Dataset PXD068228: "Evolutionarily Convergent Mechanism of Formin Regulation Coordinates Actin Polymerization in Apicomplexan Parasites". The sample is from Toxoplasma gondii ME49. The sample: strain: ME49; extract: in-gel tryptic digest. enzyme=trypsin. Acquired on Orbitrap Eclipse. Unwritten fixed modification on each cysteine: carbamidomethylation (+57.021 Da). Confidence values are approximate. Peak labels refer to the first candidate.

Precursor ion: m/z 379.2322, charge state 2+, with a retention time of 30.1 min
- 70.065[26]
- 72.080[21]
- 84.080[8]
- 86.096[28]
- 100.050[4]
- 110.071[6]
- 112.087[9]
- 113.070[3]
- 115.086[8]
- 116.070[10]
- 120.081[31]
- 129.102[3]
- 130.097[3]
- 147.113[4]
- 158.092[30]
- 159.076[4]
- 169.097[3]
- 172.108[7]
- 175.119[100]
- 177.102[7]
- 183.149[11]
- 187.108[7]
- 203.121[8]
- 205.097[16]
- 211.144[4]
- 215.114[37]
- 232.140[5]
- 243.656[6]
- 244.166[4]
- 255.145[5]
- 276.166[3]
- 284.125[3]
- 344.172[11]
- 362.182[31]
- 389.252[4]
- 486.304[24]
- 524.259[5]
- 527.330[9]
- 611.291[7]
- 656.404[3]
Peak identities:
y1	175.12
y2	276.17
y3	389.25
y4	486.30
y4++	243.66
y6	656.40
b2	159.08
y1-NH3	158.09
a3	244.17
internal LP-CO	183.15
internal LP	211.14
imm(P)	70.07
imm(L/I)	86.10
imm(R-NH3)	112.09
Sequences that fit: {"TGLPLTR": 0.98}
Modifications: none
Formula: C33H60N10O10
Precursor mass error: +0.6 ppm
Matched intensity: 49%
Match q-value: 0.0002
Observed mass: 756.450 Da
Stretches of unproven order: none